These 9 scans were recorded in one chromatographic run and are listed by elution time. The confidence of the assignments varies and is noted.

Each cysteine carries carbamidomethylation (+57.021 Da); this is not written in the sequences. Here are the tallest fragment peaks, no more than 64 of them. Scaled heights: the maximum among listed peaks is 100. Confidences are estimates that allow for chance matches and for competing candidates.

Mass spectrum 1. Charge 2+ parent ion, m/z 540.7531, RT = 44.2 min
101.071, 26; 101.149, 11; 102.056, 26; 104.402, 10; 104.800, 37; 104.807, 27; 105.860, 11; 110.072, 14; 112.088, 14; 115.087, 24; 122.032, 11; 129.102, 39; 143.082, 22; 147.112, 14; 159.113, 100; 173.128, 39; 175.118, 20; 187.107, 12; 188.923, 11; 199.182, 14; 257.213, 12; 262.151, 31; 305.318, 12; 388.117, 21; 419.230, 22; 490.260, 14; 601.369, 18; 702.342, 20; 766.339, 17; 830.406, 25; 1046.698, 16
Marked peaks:
159.113,a2
262.151,y2
101.071,immonium Q
102.056,immonium E
175.118,y1
702.342,y6-CH4SO
766.339,y6
490.260,y4
112.088,immonium R-NH3
187.107,b2
Peptide call: SVQEM[+15.9949]VESR
Probability correct: 99%
Modifications: oxidation on M5; Formula: C42H73N13O18S; Monoisotopic mass: 1079.4917 Da; Precursor mass error: -0.1 ppm; Intensity explained: 41%; Bond coverage: 5 of 8; Source protein: Amidohydrolase (L490_4027, A0ABR4RB34)

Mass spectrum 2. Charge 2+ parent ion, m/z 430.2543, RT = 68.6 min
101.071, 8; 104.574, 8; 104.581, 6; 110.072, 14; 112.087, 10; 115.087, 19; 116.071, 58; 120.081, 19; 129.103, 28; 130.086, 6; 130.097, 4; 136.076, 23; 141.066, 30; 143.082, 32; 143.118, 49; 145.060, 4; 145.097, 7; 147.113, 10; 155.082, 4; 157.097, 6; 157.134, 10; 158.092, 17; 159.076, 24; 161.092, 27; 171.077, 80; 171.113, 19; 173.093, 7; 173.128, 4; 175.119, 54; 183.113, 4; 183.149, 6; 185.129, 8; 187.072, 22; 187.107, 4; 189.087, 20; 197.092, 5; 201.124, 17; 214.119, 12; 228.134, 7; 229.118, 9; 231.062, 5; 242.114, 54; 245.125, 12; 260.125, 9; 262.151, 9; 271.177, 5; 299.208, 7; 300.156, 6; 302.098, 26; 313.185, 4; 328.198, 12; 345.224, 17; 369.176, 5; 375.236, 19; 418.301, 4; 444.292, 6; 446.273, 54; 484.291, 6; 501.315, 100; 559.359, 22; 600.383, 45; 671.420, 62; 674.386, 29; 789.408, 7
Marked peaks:
501.315,y5
171.077,b2-H2O
671.420,y7
242.114,b3-H2O
175.119,y1
143.118,internal AV-CO
600.383,y6
129.103,internal VG-CO
161.092,a2
189.087,b2
171.113,internal AV
345.224,y3
158.092,y1-NH3
214.119,internal GVG
328.198,y3-NH3
112.087,immonium R-NH3
260.125,b3
173.093,internal TA
228.134,internal AVG
145.097,internal TA-CO
157.097,internal VG
484.291,y5-NH3
444.292,y4
271.177,y2-NH3
155.082,internal TA-H2O
313.185,internal VGVG
Peptide call: STAVGVGIR
Probability correct: 99%
Modifications: none; Formula: C36H66N12O12; Monoisotopic mass: 858.4923 Da; Precursor mass error: +2.0 ppm; Intensity explained: 55%; Bond coverage: 6 of 8; Source protein: N-acetyltransferase YedL (L490_3623, A0ABR4RMM7)

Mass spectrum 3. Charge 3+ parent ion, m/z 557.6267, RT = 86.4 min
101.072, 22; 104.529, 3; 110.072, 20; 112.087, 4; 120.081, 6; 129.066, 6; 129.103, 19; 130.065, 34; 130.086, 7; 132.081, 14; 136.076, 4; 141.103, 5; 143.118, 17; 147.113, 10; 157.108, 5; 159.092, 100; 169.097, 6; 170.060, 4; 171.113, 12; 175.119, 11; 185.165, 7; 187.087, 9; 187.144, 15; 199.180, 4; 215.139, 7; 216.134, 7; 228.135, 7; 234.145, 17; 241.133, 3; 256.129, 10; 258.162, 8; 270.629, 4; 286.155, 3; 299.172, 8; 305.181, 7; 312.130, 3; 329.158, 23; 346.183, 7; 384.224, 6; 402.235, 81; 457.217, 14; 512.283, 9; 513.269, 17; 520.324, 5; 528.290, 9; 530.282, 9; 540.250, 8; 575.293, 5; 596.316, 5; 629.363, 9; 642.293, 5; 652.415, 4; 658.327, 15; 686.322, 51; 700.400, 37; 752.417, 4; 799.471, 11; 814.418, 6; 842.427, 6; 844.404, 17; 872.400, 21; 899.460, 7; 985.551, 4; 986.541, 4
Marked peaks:
159.092,immonium W
402.235,y4
686.322,b6
700.400,y7
329.158,b3
101.072,immonium Q
872.400,b7
129.103,y1-H2O
513.269,y5-NH3
844.404,a7
143.118,internal VA-CO
234.145,y2
658.327,a6
457.217,b4
171.113,internal VA
799.471,y8
147.113,y1
256.129,internal PAS
512.283,y5-H2O
629.363,y6
540.250,b5-H2O
299.172,internal AVQ
258.162,internal WV-CO
130.086,y1-NH3
216.134,y2-H2O
228.135,internal VQ
305.181,y3
384.224,y4-H2O
169.097,internal PA
141.103,internal PA-CO
112.087,immonium R-NH3
270.629,b5-H2O++
985.551,y9
312.130,b3-NH3
286.155,internal WV
Peptide call: RGDQTQWVAVQPASK
Probability correct: 99%
Modifications: none; Formula: C72H115N23O23; Monoisotopic mass: 1669.8536 Da; Precursor mass error: +2.8 ppm; Intensity explained: 73%; Bond coverage: 10 of 14; Source protein: Probable periplasmic serine endoprotease DegP-like (L490_3525, A0ABR4RIB8)

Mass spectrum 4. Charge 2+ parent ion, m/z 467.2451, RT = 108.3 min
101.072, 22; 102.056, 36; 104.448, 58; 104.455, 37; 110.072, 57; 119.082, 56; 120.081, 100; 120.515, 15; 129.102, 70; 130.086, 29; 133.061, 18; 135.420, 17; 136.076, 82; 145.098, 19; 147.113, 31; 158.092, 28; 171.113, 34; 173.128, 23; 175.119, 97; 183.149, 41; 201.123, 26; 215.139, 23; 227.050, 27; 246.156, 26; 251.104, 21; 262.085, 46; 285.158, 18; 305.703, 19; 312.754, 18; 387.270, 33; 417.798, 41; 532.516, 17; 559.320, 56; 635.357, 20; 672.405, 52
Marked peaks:
175.119,y1
559.320,y5
672.405,y6
262.085,b2
387.270,y3
158.092,y1-NH3
Peptide call: TCIGDLVR
Probability correct: 99%
Modifications: only the fixed ones; Formula: C38H68N12O13S; Monoisotopic mass: 932.4750 Da; Precursor mass error: +0.7 ppm; Intensity explained: 24%; Bond coverage: 4 of 7; Source protein: Saccharopine dehydrogenase (L490_3943, A0ABR4RAM7)

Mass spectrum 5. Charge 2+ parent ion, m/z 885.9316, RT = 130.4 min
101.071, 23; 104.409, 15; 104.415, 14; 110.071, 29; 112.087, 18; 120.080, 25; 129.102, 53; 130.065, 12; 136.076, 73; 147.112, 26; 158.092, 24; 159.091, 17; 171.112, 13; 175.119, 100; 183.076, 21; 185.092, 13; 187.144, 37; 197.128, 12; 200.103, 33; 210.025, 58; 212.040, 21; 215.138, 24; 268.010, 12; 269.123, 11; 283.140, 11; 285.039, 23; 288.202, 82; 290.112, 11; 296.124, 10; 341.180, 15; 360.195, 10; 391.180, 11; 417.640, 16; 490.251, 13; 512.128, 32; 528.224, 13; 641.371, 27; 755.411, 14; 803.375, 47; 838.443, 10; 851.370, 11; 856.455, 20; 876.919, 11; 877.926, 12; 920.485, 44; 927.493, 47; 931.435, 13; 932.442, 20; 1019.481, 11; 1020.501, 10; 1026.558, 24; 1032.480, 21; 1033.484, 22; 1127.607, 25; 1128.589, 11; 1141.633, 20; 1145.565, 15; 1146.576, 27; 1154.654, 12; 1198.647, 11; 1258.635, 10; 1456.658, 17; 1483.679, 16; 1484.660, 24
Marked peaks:
175.119,y1
288.202,y2
136.076,immonium Y
920.485,y8
1146.576,y10-NH3
158.092,y1-NH3
112.087,immonium R-NH3
159.091,immonium W
1483.679,b13
851.370,b7
290.112,b3-H2O
876.919,parent-H2O++
Peptide call: GSYNWSRPGYSVELR
Probability correct: 60%
Could also be: something else (40%)

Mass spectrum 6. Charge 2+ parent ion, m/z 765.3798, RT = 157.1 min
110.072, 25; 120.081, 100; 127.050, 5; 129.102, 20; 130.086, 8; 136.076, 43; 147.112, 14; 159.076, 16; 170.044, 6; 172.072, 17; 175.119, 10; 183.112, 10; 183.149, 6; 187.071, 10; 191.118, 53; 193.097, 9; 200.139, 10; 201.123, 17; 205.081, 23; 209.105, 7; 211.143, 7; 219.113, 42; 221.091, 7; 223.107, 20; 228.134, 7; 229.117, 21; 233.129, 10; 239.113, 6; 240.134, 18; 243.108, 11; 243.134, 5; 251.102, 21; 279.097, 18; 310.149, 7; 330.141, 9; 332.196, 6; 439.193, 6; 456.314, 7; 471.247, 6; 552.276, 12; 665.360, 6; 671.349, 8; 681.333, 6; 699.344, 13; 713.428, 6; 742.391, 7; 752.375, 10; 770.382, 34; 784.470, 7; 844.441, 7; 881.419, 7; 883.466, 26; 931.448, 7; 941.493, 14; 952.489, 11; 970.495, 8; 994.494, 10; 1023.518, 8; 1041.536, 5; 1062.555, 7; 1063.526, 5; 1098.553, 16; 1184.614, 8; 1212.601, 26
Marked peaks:
120.081,immonium F
191.118,a2
219.113,b2
770.382,b7
1212.601,b12
883.466,b8
110.072,immonium H
205.081,y2
229.117,internal ID
201.123,internal LS
172.072,internal GN
1098.553,b11
159.076,internal SA
699.344,b6
243.108,internal AGN
952.489,b9-H2O
187.071,y2-H2O
200.139,internal NI-CO
752.375,b7-H2O
183.112,internal LS-H2O
330.141,internal SAGN
970.495,b9
671.349,a6
1023.518,b10-H2O
209.105,internal HA
310.149,internal THA
742.391,a7
228.134,internal NI
332.196,b3
681.333,b6-H2O
439.193,internal ETHA
239.113,internal TH
1041.536,b10
243.134,internal IE
Peptide call: AFIETHALSAGNIDA
Probability correct: 99%
Modifications: none; Formula: C67H104N18O23; Monoisotopic mass: 1528.7522 Da; Precursor mass error: -4.7 ppm; Intensity explained: 64%; Bond coverage: 10 of 14; Source protein: DNA gyrase subunit B (gyrB, A0ABR4RHH0)

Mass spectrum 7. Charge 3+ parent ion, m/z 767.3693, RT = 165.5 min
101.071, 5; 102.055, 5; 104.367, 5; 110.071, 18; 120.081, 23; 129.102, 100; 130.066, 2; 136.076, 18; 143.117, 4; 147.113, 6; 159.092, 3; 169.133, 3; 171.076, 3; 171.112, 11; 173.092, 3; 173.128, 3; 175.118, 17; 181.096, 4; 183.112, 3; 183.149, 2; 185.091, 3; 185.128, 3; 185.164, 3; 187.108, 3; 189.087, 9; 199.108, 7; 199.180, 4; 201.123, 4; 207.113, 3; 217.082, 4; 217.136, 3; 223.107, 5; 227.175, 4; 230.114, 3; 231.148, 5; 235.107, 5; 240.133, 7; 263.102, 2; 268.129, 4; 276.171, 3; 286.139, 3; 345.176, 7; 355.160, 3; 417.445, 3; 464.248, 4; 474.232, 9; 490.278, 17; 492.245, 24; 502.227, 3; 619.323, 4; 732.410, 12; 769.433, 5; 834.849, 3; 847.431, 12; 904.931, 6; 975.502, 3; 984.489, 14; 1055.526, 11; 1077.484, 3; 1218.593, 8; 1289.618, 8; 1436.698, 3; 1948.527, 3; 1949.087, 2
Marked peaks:
492.245,b4
120.081,immonium F
110.071,immonium H
136.076,immonium Y
175.118,y1
490.278,y4
984.489,y8
732.410,y6
847.431,y7
171.112,internal PT-CO
1055.526,y9
474.232,b4-H2O
189.087,a2
1289.618,y11
1218.593,y10
345.176,b3
199.108,internal PT
904.931,y16++
235.107,internal SF
102.055,immonium E
217.082,b2
268.129,internal PTS-H2O
464.248,a4
181.096,internal PT-H2O
619.323,y5
207.113,internal SF-CO
276.171,internal KF
286.139,internal PTS
1436.698,y12
173.092,b3++
Peptide call: SEKFPTSSFAYAHDLEPAFR
Probability correct: 99%
Modifications: none; Formula: C106H150N26O32; Monoisotopic mass: 2299.0909 Da; Precursor mass error: -2.1 ppm; Intensity explained: 56%; Bond coverage: 13 of 19; Source protein: Phosphate/phosphite/phosphonate ABC transporter, periplasmic binding protein (phnD, A0ABR4RJL3)

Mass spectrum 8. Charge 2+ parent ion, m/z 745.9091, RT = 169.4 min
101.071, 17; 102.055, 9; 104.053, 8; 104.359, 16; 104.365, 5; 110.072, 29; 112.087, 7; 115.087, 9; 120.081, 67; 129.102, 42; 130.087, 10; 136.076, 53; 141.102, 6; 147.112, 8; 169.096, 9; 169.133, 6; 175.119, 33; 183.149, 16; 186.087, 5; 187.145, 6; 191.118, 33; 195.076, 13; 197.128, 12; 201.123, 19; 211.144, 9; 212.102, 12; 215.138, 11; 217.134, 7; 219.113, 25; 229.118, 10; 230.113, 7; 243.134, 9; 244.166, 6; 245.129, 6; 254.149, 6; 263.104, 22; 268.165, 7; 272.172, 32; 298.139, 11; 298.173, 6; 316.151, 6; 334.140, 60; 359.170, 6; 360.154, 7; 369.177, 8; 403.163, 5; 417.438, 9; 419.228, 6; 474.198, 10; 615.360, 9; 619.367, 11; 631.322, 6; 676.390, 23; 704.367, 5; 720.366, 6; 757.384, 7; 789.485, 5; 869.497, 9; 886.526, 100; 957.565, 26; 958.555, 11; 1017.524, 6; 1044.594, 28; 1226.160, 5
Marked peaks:
886.526,y8
120.081,immonium F
334.140,b3
191.118,a2
175.119,y1
272.172,y2
110.072,immonium H
1044.594,y10
957.565,y9
219.113,b2
676.390,y6
263.104,internal FD
201.123,internal LS
183.149,internal PL-CO
619.367,y5
298.139,internal DLS-H2O
229.118,internal DL
211.144,internal PL
169.096,internal AP
615.360,internal PLGPIH
869.497,y8-NH3
268.165,internal PLG
112.087,immonium R-NH3
141.102,internal AP-CO
316.151,internal DLS
Peptide call: AFDLSAPLGPIHPR
Probability correct: 99%
Modifications: none; Formula: C69H107N19O18; Monoisotopic mass: 1489.8041 Da; Precursor mass error: -0.3 ppm; Intensity explained: 61%; Bond coverage: 9 of 13

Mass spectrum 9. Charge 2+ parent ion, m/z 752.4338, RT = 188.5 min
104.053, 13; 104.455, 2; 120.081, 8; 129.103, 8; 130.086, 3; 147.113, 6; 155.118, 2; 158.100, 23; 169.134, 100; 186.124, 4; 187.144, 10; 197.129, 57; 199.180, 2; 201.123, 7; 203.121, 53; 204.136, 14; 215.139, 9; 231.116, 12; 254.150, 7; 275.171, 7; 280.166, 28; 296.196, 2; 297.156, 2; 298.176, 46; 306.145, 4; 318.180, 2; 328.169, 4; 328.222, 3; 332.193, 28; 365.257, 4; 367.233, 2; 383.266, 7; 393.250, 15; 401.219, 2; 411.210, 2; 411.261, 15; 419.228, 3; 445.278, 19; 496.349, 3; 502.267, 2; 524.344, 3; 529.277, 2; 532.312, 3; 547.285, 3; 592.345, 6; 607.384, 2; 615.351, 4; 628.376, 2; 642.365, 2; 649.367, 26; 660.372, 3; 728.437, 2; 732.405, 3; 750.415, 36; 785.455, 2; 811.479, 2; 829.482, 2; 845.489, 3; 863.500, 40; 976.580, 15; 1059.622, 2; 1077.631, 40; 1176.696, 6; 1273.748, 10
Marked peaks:
169.134,internal VP-CO
197.129,internal VP
203.121,a2
298.176,internal PVT
1077.631,y11
863.500,y9
750.415,y8
280.166,internal PVT-H2O
332.193,y4
649.367,y7
445.278,y5
411.261,internal PVTI
976.580,y10
204.136,y2
104.053,immonium M
231.116,b2
187.144,internal TI-CO
1273.748,y13
215.139,internal TI
120.081,immonium F
129.103,y1-H2O
275.171,y3
201.123,internal VT
592.345,y6
1176.696,y12
147.113,y1
328.169,b3
306.145,internal TGF
186.124,y2-H2O
845.489,y9-H2O
524.344,internal PVTIL
130.086,y1-NH3
328.222,internal TIL
732.405,y8-H2O
419.228,internal LTGF
1059.622,y11-H2O
296.196,internal VPV
628.376,y13-H2O++
318.180,internal GFL
Peptide call: MVPVTILTGFLGAGK
Probability correct: 99%
Modifications: none; Formula: C70H118N16O18S; Monoisotopic mass: 1502.8531 Da; Precursor mass error: -0.0 ppm; Intensity explained: 87%; Bond coverage: 13 of 14; Source protein: CobW/P47K family protein (L490_5037, A0ABR4RG18)

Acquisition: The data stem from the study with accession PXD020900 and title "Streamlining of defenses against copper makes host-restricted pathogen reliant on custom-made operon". Taxonomy: Bordetella bronchiseptica. The study examines how Bordetella species cope with copper excess. Bacteria grown in Stainer-Scholte medium with or without 2 mM CuSO4 were analysed by shotgun proteomics of soluble and insoluble fractions to find copper-induced proteins. The sample: material: cells; medium: Stainer-Scholte medium. Protein cleavage by trypsin. Measurements were performed with Q Exactive as the instrument.